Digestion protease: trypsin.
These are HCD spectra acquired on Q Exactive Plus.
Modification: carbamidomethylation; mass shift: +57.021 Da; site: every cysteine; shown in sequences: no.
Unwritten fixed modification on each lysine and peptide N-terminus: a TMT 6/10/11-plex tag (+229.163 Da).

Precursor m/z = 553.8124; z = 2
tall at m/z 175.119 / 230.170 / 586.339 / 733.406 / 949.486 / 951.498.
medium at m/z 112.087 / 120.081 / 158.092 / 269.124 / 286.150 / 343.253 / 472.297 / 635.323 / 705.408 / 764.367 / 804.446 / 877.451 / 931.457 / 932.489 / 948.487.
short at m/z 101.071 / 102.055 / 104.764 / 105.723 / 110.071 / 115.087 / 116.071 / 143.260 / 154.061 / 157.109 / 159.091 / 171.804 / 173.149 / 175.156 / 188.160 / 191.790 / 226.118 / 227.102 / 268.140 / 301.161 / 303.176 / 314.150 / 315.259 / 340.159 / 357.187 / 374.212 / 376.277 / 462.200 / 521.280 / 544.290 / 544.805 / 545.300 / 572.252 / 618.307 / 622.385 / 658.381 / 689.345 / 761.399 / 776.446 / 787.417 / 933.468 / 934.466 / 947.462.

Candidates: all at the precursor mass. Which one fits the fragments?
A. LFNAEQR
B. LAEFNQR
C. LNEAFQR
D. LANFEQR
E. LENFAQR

Select E (LENFAQR).

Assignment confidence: 0.99
Fragment ions: y1 (175.119); tag ion (230.170); b4 (733.406); b3 (586.339); immonium F (120.081); b5 (804.446); b2 (472.297); y5 (635.323); b1 (343.253); b6 (932.489); y6 (764.367); a4 (705.408); y2-NH3 (286.150); y1-NH3 (158.092); immonium R-NH3 (112.087); prec-NH3^2 (545.300); a1 (315.259); immonium Q (101.071); y2 (303.176); prec-H2O^2 (544.805); y3-NH3 (357.187); b5-NH3 (787.417); a5 (776.446); y1-H2O (157.109); immonium E (102.055); y4 (521.280); int(ENFA) (462.200); y3 (374.212)